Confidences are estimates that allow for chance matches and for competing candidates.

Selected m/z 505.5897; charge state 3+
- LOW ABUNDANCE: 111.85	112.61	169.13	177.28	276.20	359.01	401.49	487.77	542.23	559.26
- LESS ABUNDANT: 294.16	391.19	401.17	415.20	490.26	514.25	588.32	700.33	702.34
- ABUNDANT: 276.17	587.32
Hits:
- LWDDGIIDPVDTR (0.99)
PTMs: none | Elemental formula: C67H103N17O23 | Monoisotopic mass: 1513.7413 Da | Protein: Methylcrotonoyl-CoA carboxylase beta chain, mitochondrial (Mccc2, Q5XIT9) | Residues: 526-538 | Species: Rattus norvegicus
What each peak is: 276.17 (y2); 391.19 (y3); 490.26 (y4); 587.32 (y5); 294.16 (y5(2+)); 702.34 (y6); 415.20 (b3); 700.33 (b6); 401.17 (internal DDGI)

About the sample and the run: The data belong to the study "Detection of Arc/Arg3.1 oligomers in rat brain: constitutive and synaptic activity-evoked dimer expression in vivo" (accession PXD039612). Sample organism: Rattus norvegicus. Proteins were proteolysed with trypsin. The measurements used Orbitrap Exploris 480 as the mass spectrometer and HCD for fragmentation.